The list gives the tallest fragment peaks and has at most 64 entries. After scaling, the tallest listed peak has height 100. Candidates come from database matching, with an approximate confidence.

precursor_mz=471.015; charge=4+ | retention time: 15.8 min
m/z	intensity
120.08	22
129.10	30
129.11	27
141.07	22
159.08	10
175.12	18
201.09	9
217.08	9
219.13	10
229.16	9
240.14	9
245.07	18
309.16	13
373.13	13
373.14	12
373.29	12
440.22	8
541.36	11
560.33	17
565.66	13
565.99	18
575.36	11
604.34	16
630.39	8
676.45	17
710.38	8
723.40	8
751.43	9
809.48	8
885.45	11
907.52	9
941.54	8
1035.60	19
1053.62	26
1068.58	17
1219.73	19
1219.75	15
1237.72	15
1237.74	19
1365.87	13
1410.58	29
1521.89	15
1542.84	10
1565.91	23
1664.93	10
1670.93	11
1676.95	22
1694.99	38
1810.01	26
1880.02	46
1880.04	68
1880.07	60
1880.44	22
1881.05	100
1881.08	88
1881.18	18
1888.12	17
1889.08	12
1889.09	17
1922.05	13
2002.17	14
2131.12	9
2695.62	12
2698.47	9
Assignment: ADEAEKALGPLLARDRR
Chance of being right: 0.99
Alternative assignments: none close
Backbone bonds with an ion: 8 of 16 | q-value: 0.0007 | Source protein: P-selectin glycoprotein ligand 1 (SELPLG, Q14242) | Protein positions: 25-41
Peak assignments:
159.08	a2
175.12	y1
565.66	y15+++
565.99	y15+++ M+1
575.36	y10-NH3++
885.45	b9
1035.60	y9-H2O
1053.62	y9
1219.73	y11-H2O
1237.74	y11
1365.87	y12
1565.91	y14
1676.95	y15-H2O
1694.99	y15
1810.01	y16
1881.05	parent

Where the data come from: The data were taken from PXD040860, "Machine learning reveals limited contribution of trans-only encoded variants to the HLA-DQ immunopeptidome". The sample comes from Homo sapiens. HLA-DQ affinity purification with SPVL3 antibody from cell pellets, acid elution, offline C18 RP-HPLC fractionation at pH 2 (2-min fractions), with iRT peptides added; nanoLC C18 gradient, TripleTOF 5600, positive mode IDA with CID. The peptides were measured without protease digestion. Instrument used: TripleTOF 5600.